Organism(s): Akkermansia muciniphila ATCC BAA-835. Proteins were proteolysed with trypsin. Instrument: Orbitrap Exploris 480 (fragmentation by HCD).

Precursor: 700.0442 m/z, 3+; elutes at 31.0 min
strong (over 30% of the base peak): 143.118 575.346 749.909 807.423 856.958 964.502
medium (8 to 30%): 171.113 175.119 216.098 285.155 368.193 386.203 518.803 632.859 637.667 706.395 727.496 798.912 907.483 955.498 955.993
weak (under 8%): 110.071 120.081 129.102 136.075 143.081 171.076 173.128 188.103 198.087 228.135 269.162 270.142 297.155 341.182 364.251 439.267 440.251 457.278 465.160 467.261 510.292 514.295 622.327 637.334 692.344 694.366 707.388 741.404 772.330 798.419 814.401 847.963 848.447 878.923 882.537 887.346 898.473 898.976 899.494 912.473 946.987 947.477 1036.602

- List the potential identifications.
  GINTVDSFDIHGDIVALRR, probability 90%

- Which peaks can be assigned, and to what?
  y1 (175.12), y6 (727.50), y6++ (364.25), y9 (1036.60), y9++ (518.80), y10++ (575.35), y11++ (632.86), y12++ (706.40), y13++ (749.91), y14++ (807.42), y15++ (856.96), y16++ (907.48), y17++ (964.50), b2 (171.11), b3 (285.16), b4 (386.20), y9-NH3++ (510.29), y14-H2O++ (798.42), y14-NH3++ (798.91), y15-NH3++ (848.45), y16-H2O++ (898.47), y16-NH3++ (898.98), y17-H2O++ (955.50), y17-NH3++ (955.99), b4-H2O (368.19), b5-H2O (467.26), a2 (143.12), prec-NH3+++ (694.37), internal NT-CO (188.10), internal NT-H2O (198.09), internal NT (216.10), internal IN (228.14), internal DSFD (465.16), immonium H (110.07), immonium F (120.08)